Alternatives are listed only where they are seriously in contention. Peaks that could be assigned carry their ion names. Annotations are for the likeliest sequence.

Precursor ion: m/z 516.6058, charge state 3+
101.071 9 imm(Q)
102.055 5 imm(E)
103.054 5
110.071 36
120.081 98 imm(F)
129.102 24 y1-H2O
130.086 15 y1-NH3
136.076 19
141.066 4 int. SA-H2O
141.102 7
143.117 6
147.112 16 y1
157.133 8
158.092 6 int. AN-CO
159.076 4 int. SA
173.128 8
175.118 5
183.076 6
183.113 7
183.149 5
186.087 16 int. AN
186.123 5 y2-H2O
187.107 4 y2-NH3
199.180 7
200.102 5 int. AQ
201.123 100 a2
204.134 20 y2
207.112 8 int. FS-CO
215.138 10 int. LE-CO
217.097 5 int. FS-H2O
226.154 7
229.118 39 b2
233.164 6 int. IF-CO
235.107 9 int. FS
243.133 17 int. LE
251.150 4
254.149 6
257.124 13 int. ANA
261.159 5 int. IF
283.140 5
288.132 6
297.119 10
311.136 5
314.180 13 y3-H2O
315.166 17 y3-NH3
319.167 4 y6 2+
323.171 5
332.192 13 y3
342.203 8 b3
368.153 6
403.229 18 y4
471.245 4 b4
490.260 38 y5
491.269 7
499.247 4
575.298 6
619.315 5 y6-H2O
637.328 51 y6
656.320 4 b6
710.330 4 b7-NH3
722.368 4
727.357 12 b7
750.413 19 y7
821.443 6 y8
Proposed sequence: DLLEANAAIFSAQGK
Estimated confidence: 0.99
Molecular formula: C68H110N18O23 | Theoretical neutral mass: 1546.7991 Da | Cleavages seen: 12 of 14 | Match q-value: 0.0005 | Measured neutral mass: 1546.796 Da | Stretches of unproven order: D1-L2, A5-N6

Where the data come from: Cleavage enzyme: trypsin. Run on Q Exactive, fragmented with HCD.